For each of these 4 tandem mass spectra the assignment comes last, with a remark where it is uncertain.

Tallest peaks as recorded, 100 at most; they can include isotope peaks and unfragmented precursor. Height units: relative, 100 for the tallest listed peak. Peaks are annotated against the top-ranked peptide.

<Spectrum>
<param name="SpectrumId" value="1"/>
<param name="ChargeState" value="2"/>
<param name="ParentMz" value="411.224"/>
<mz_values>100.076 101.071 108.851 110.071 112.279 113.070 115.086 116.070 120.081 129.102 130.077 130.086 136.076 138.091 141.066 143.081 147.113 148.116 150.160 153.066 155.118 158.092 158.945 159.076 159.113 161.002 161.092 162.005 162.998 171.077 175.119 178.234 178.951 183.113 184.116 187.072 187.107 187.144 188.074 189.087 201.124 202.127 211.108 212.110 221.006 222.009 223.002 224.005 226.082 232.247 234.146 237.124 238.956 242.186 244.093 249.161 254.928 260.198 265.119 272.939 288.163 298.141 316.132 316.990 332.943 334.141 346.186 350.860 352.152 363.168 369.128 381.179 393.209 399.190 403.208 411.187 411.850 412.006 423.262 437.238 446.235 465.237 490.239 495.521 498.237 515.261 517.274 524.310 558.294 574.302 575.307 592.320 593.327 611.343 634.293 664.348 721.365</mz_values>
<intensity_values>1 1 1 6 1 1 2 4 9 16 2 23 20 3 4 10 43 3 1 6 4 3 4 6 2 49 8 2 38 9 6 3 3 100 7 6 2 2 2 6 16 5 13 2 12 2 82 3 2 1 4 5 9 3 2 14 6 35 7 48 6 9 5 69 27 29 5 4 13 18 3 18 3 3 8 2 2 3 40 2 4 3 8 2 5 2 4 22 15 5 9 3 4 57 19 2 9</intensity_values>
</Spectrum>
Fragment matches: 129.102 -> y1-H2O; 130.086 -> y1-NH3; 136.076 -> imm Y; 147.113 -> y1; 148.116 -> y1 isotope; 183.113 -> a2; 184.116 -> a2 isotope; 211.108 -> b2; 212.110 -> b2 isotope; 242.186 -> y2-H2O; 260.198 -> y2; 298.141 -> b3; 334.141 -> int(STY-H2O); 352.152 -> int(STY); 381.179 -> b4-H2O; 399.190 -> b4; 423.262 -> y3; 465.237 -> int(STYI); 524.310 -> y4; 593.327 -> y5-H2O; 611.343 -> y5
Possible identities:
1. E(-18.01)VSTYIK, fairly confident
Elemental formula: C38H60N8O12
Monoisotopic mass: 820.4331 Da
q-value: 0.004

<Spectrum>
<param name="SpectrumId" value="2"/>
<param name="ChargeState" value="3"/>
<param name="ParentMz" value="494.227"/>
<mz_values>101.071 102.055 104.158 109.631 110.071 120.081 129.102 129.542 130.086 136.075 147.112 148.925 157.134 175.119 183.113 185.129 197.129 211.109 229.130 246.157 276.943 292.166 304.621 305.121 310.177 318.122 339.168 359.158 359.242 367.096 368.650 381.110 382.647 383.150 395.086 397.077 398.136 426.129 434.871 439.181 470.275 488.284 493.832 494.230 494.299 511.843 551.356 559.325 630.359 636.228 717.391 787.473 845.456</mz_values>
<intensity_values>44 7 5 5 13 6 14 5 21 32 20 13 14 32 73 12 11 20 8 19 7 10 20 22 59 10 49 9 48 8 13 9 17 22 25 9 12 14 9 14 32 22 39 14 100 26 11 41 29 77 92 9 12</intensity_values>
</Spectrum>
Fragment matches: 101.071 -> imm Q; 102.055 -> imm E; 136.075 -> imm Y; 175.119 -> y1; 494.230 -> p+++; 636.228 -> b6; 717.391 -> y6; 845.456 -> y7
Possible identities:
1. GYDGQDQLNSVER, doubtful

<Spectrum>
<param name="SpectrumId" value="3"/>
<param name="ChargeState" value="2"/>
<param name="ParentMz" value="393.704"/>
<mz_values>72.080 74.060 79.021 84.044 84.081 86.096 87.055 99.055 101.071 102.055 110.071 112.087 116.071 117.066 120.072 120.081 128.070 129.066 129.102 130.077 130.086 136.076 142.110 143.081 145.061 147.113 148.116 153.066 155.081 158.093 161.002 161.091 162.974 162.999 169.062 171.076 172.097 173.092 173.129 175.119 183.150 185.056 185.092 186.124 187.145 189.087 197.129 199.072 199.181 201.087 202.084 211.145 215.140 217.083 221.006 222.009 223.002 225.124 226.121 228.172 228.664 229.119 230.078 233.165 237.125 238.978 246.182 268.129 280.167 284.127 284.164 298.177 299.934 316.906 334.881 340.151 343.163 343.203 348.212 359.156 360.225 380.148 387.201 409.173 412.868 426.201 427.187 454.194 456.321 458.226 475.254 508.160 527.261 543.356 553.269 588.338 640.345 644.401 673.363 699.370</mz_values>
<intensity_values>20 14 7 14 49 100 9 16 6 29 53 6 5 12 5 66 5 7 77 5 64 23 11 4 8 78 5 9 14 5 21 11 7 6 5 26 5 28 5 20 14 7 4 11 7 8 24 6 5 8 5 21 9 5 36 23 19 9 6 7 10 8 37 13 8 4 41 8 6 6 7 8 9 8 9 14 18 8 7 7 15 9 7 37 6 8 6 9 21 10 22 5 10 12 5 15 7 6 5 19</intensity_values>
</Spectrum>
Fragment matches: 72.080 -> imm V; 84.081 -> imm K-NH3; 86.096 -> imm L/I; 87.055 -> imm N; 129.102 -> y1-H2O; 130.086 -> y1-NH3; 147.113 -> y1; 148.116 -> y1 isotope; 171.076 -> a2; 199.072 -> b2; 228.172 -> y2-H2O; 246.182 -> y2; 284.164 -> a3; 340.151 -> int(E(-18.01)ID); 343.163 -> int(IDN); 343.203 -> y3-NH3; 360.225 -> y3; 409.173 -> b4-H2O; 427.187 -> b4; 454.194 -> int(E(-18.01)IDN); 458.226 -> y4-NH3; 475.254 -> y4; 588.338 -> y5; 699.370 -> y6
Possible identities:
1. SE(-18.01)IDNVK, tentative
2. S(-18.01)EIDNVK, tentative
The peaks do not settle the modification site.
From protein: Keratin, type II cytoskeletal 1 (KRT1, P04264)

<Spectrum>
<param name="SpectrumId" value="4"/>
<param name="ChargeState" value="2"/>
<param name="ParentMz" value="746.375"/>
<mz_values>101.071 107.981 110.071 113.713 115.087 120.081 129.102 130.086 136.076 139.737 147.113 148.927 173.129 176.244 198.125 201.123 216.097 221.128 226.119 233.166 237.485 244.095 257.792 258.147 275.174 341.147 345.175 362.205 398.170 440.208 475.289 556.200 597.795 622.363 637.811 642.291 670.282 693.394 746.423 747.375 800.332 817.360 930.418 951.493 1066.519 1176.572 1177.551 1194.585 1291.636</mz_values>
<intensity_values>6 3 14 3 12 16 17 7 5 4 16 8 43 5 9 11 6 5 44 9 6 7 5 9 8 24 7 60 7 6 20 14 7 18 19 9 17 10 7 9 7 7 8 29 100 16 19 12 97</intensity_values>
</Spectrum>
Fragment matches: 101.071 -> imm Q; 120.081 -> imm F; 129.102 -> y1-H2O; 130.086 -> y1-NH3; 147.113 -> y1; 173.129 -> a2; 198.125 -> int(PQ-CO); 201.123 -> b2; 216.097 -> int(SQ); 226.119 -> int(PQ); 244.095 -> int(QD); 258.147 -> y2-NH3; 275.174 -> y2; 341.147 -> int(PQD); 345.175 -> y3-NH3; 362.205 -> y3; 398.170 -> int(PQDG); 475.289 -> y4; 597.795 -> y11++; 622.363 -> y5; 637.811 -> y12-NH3++; 693.394 -> y6; 951.493 -> y9; 1066.519 -> y10; 1176.572 -> y11-H2O; 1177.551 -> y11-NH3; 1194.585 -> y11; 1291.636 -> y12
Possible identities:
1. SLPQDGSNAFISQK, confident
Elemental formula: C64H102N18O23
Monoisotopic mass: 1490.7365 Da
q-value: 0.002
From protein: Cyclin-T1 (CCNT1, O60563)

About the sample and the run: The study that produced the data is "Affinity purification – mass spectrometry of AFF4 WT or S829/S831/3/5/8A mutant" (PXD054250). organism=Homo sapiens. The digest was prepared with trypsin. Tandem mass spectra were obtained on Orbitrap Fusion Lumos. Peaks come from MaxQuant's processed lists, in which most multiply charged fragments are given as 1+.